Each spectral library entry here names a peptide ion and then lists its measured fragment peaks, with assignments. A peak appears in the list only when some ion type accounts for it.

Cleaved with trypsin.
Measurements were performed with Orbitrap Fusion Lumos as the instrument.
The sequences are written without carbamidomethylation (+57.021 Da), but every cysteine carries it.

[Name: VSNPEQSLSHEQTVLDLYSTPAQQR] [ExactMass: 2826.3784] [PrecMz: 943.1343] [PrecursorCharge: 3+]
|| MZ || rel_int || ion ||
|| 1748.879 || 0.10 || y15 ||
|| 1491.780 || 0.08 || y13 ||
|| 1419.647 || 0.08 || b13-H2O ||
|| 1390.725 || 0.13 || y12 ||
|| 1291.664 || 0.42 || y11 ||
|| 1208.561 || 0.09 || b11 ||
|| 1178.582 || 0.59 || y10 ||
|| 1063.550 || 0.64 || y9 ||
|| 950.469 || 1.00 || y8 ||
|| 787.406 || 0.93 || y7 ||
|| 710.335 || 0.09 || b13-H2O++ ||
|| 700.374 || 0.21 || y6 ||
|| 599.327 || 0.75 || y5 ||
|| 582.299 || 0.19 || y5-NH3 ||
|| 355.159 || 0.16 || int PEQ ||
|| 283.140 || 0.06 || b3-H2O ||
|| 227.102 || 0.11 || int PE ||
|| 201.123 || 0.09 || int SL ||
|| 199.107 || 0.06 || int TP ||
|| 175.119 || 0.12 || y1 ||
Reliability: very strong

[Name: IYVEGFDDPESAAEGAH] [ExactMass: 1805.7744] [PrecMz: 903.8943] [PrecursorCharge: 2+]
|| MZ || rel_int || ion ||
|| 1302.526 || 0.18 || y13 ||
|| 1098.435 || 0.16 || y11 ||
|| 983.397 || 0.12 || y10 ||
|| 868.380 || 1.00 || y9 ||
|| 850.369 || 0.19 || y9-H2O ||
|| 642.279 || 0.37 || y7 ||
|| 585.253 || 0.09 || int PESAAE ||
|| 555.250 || 0.22 || y6 ||
|| 484.214 || 0.29 || y5 ||
|| 413.178 || 0.19 || y4 ||
|| 395.168 || 0.08 || y4-H2O ||
|| 376.222 || 0.07 || b3 ||
|| 314.134 || 0.08 || int PES ||
|| 286.141 || 0.11 || int VEG ||
|| 284.135 || 0.26 || y3 ||
|| 277.155 || 0.82 || b2 ||
|| 249.159 || 0.95 || a2 ||
|| 156.076 || 0.35 || y1 ||
Reliability: very strong